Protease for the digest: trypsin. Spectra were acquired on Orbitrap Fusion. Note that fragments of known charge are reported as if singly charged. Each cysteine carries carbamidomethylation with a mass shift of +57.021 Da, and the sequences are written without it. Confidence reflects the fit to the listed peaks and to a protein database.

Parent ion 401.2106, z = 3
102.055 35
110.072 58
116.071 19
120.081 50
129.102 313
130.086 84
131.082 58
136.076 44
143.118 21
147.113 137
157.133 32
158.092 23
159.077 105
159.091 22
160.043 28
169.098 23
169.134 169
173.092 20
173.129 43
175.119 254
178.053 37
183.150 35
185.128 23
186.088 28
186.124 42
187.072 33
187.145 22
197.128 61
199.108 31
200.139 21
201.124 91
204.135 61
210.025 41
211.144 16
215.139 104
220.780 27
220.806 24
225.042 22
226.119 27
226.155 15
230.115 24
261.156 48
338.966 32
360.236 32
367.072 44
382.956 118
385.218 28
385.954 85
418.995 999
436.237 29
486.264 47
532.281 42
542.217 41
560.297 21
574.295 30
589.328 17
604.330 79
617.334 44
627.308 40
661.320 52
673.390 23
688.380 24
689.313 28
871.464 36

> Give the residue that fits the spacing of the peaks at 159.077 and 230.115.
The distance between the peaks is 71.038, which fits the residue mass of alanine (A), 71.037.

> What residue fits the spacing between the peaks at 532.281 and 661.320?
A difference of 129.039 is observed; it matches glutamate (E), residue mass 129.043.

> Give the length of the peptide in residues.
The peptide is 12 residues long.

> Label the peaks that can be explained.
175.12	y1
159.08	b2
131.08	a2
661.32	y6
532.28	y5
871.46	y8
102.06	imm(E)
360.24	y3
436.24	y8^2
230.12	b3
158.09	y1-NH3

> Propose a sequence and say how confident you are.
- TGATPLEGDGKR [very high]

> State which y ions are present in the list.
y1, y3, y5, y6 and y8.

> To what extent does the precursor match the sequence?
The error is +0.1 ppm, given a calculated m/z of 401.2106.

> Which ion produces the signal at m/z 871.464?
The peak at m/z 871.464 comes from y8, that is, the last 8 residues (PLEGDGKR), charge 1+.